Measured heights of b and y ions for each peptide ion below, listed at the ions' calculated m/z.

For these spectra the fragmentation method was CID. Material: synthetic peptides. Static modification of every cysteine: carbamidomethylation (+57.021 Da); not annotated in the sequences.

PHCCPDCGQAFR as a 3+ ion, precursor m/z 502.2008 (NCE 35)
464.149/1.000 = b7^2
578.305/0.869 = y5
393.224/0.820 = y3
384.134/0.805 = b6^2
475.711/0.801 = y8^2
555.180/0.674 = b4
556.689/0.621 = b9^2
738.335/0.510 = y6
492.660/0.436 = b8^2
521.283/0.294 = y4
369.671/0.292 = y6^2
322.187/0.267 = y2
767.260/0.241 = b6
592.208/0.220 = b10^2
635.742/0.156 = y10^2
235.119/0.132 = b2
665.742/0.115 = b11^2
395.150/0.087 = b3
927.291/0.055 = b7
175.119/0.055 = y1
853.362/0.041 = y7
326.620/0.038 = b5^2
984.312/0.027 = b8
261.145/0.026 = y4^2
289.656/0.023 = y5^2
278.094/0.021 = b4^2
652.233/0.020 = b5
950.415/0.019 = y8
427.185/0.015 = y7^2
161.597/0.010 = y2^2
704.271/0.008 = y11^2
197.116/0.004 = y3^2
198.078/0.002 = b3^2
1183.408/0.001 = b10

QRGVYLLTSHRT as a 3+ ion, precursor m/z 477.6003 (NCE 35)
601.305/1.000 = y5
500.258/0.699 = y4
717.404/0.578 = b6
466.272/0.429 = b8^2
413.226/0.312 = y3
357.698/0.307 = y6^2
604.320/0.268 = b5
301.156/0.248 = y5^2
359.206/0.240 = b6^2
714.389/0.199 = y6
415.748/0.196 = b7^2
830.488/0.171 = b7
250.632/0.118 = y4^2
414.240/0.112 = y7^2
441.257/0.102 = b4
276.167/0.080 = y2
578.317/0.053 = b10^2
207.116/0.046 = y3^2
342.188/0.028 = b3
573.817/0.023 = y10^2
931.536/0.019 = b8
656.368/0.018 = b11^2
827.473/0.016 = y7
495.772/0.013 = y8^2
221.132/0.013 = b4^2
285.167/0.007 = b2
1018.568/0.005 = b9
545.306/0.003 = y9^2
143.087/0.002 = b2^2

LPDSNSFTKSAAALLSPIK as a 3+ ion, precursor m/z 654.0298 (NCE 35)
875.473/1.000 = y17^2
923.999/0.960 = y18^2
812.524/0.459 = y8
444.282/0.453 = y4
741.487/0.431 = y7
557.366/0.419 = y5
670.450/0.341 = y6
610.301/0.323 = b12^2
817.959/0.285 = y16^2
758.904/0.268 = b15^2
970.593/0.203 = y10
702.362/0.146 = b14^2
574.783/0.141 = b11^2
357.250/0.136 = y3
883.561/0.123 = y9
990.489/0.107 = b9
802.420/0.101 = b16^2
774.443/0.093 = y15^2
539.264/0.091 = b10^2
717.422/0.085 = y14^2
862.394/0.074 = b8
645.820/0.073 = b13^2
907.488/0.070 = b18^2
549.848/0.067 = y11^2
527.246/0.056 = b5
761.346/0.051 = b7
673.906/0.042 = y13^2
614.278/0.041 = b6
600.372/0.037 = y12^2
850.946/0.036 = b17^2
326.171/0.030 = b3
413.203/0.027 = b4
211.144/0.026 = b2
1148.558/0.019 = b11
406.766/0.017 = y8^2
371.247/0.014 = y7^2
1077.521/0.014 = b10
260.197/0.013 = y2
495.748/0.013 = b9^2
1098.688/0.013 = y11
335.729/0.013 = y6^2
1219.595/0.011 = b12
442.284/0.011 = y9^2
1290.632/0.010 = b13
1403.717/0.007 = b14
485.800/0.006 = y10^2
1199.736/0.004 = y12
1516.801/0.004 = b15
279.186/0.003 = y5^2
1346.804/0.002 = y13
1603.833/0.001 = b16

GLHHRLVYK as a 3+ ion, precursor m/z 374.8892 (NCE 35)
408.248/1.000 = y6^2
476.777/0.700 = y7^2
488.777/0.319 = b8^2
407.246/0.229 = b7^2
339.719/0.179 = y5^2
308.172/0.164 = b3
357.712/0.156 = b6^2
147.113/0.087 = y1
445.231/0.079 = b4
301.169/0.070 = b5^2
409.245/0.066 = y3
171.113/0.061 = b2
310.176/0.057 = y2
522.329/0.049 = y4
533.319/0.035 = y8^2
813.484/0.014 = b7
678.430/0.011 = y5
601.332/0.010 = b5
815.489/0.009 = y6
714.416/0.006 = b6
223.119/0.006 = b4^2
155.592/0.002 = y2^2
205.126/0.002 = y3^2

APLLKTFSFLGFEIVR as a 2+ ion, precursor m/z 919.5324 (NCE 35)
1315.704/1.000 = y11
720.404/0.487 = y6
1214.657/0.468 = y10
1067.588/0.438 = y9
778.945/0.323 = y13^2
1443.799/0.267 = y12
1118.661/0.256 = b10
833.488/0.227 = y7
980.556/0.221 = y8
771.476/0.174 = b7
523.360/0.157 = b5
835.487/0.154 = y14^2
858.508/0.151 = b8
1005.577/0.144 = b9
395.265/0.143 = b4
884.014/0.125 = y15^2
624.408/0.121 = b6
663.382/0.116 = y5
722.403/0.115 = y12^2
588.345/0.096 = b11^2
1556.884/0.086 = y13
1322.751/0.081 = b12
516.314/0.074 = y4
1663.946/0.069 = b15
1175.682/0.059 = b11
1451.793/0.054 = b13
387.271/0.050 = y3
282.181/0.044 = b3
832.477/0.037 = b15^2
782.942/0.026 = b14^2
1669.968/0.025 = y14
607.832/0.022 = y10^2
658.356/0.020 = y11^2
1564.877/0.019 = b14
559.834/0.013 = b10^2
726.400/0.011 = b13^2
503.292/0.009 = b9^2
534.298/0.008 = y9^2
274.187/0.006 = y2
1767.020/0.001 = y15